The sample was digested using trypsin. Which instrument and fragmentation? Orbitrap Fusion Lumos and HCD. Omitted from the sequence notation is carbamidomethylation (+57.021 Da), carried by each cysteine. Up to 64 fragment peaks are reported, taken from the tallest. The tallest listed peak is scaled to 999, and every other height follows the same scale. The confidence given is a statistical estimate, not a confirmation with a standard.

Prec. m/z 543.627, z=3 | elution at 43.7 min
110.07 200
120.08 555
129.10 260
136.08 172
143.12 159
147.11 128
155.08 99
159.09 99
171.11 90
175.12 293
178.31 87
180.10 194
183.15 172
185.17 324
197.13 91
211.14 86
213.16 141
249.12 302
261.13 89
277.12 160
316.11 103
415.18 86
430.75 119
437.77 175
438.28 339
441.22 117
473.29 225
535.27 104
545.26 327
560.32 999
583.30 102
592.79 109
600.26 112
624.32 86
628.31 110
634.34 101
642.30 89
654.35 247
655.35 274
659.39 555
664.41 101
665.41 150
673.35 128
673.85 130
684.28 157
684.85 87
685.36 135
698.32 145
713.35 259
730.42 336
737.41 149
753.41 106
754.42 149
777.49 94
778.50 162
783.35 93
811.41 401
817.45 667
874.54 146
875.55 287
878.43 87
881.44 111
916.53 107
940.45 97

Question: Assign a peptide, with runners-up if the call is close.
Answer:
  VIGQDEAVSAVSNAIR | very high, 99%

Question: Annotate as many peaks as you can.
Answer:
* 175.12 = y1
* 473.29 = y4
* 560.32 = y5
* 659.39 = y6
* 730.42 = y7
* 817.45 = y8
* 916.53 = y9
* 213.16 = b2
* 642.30 = b6
* 713.35 = b7
* 881.44 = b9-H2O
* 185.17 = a2
* 685.36 = a7
* 316.11 = int DEA
* 415.18 = int DEAV